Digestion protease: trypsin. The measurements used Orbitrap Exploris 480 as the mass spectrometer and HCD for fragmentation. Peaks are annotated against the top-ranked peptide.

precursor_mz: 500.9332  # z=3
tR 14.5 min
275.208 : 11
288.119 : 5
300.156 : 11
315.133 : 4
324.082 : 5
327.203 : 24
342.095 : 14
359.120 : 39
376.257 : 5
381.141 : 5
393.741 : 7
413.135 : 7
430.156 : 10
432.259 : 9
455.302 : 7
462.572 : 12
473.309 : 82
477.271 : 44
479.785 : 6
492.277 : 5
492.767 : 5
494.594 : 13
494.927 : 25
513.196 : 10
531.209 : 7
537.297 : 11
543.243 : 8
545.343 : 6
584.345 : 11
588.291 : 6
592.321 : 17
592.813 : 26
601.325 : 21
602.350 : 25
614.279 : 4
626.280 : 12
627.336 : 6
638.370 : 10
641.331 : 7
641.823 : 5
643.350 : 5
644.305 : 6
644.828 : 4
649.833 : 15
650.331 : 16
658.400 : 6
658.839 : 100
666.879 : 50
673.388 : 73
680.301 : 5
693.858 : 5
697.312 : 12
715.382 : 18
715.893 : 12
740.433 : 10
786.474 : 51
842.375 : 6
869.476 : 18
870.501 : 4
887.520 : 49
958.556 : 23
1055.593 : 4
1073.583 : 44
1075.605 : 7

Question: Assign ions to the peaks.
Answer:
y2: 275.208
y3: 376.257
y4: 473.309
y5: 602.350
y6: 673.388
y7: 786.474
y7^2: 393.741
y8: 887.520
y9: 958.556
y9^2: 479.785
y10: 1073.583
y10^2: 537.297
y11^2: 601.325
y12^2: 658.839
y13^2: 715.382
b3: 300.156
b5: 543.243
b6: 614.279
y4-18: 455.302
y5-18: 584.345
y8-17: 870.501
y11-18^2: 592.321
y11-17^2: 592.813
y12-18^2: 649.833
y12-17^2: 650.331
b7-18: 697.312
prec-18^3: 494.927
internal-DAT: 288.119
internal-QDA: 315.133
internal-PTK: 327.203
internal-DQD: 359.120
internal-DQDA: 430.156

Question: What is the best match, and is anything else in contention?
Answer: ALDQDATLAEPTKK [99%]

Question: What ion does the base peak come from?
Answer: m/z 658.839 corresponds to y12^2, i.e. the last 12 residues (DQDATLAEPTKK), charge 2+.

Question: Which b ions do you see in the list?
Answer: b3, b5 and b6.

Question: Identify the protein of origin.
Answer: Uncharacterized protein (MXAN_1996, Q1DAU2), residues 81 to 94.

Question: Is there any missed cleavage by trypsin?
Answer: 1, on the C-terminal side of K13.